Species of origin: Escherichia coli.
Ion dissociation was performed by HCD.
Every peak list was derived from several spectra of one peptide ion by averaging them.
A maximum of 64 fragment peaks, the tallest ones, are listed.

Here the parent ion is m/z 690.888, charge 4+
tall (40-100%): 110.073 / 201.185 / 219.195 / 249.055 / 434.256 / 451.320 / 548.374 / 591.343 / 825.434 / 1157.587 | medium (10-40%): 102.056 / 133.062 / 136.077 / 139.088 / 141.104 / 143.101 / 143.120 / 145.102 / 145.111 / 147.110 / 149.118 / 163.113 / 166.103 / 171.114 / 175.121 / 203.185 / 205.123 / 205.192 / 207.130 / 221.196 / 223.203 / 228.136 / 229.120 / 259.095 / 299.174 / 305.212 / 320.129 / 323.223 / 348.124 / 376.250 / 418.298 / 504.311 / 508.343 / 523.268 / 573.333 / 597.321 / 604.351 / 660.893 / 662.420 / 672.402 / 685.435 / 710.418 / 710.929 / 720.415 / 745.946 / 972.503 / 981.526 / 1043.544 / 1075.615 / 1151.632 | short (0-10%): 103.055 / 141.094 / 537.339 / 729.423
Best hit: (itraq8)-EYLDFAGGIAVLNTGHLHPK(itraq8)
Estimated confidence: almost certain
Monoisotopic mass: 2759.5220 Da | Share of listed intensity explained: 46% | Bonds covered: 12 of 19 | Organism: Escherichia coli
Peak assignments:
825.434: b4
548.374: y2
451.320: y1
110.073: immonium H
434.256: b1
1157.587: b8
597.321: b2
305.212: intact tag
136.077: immonium Y
660.893: y9^2+
143.120: internal GI-CO
972.503: b5
745.946: y11^2+
604.351: y8^2+
685.435: y3
171.114: internal GI
228.136: internal LN
299.174: internal AGGI
1043.544: b6
102.056: immonium E
229.120: internal LD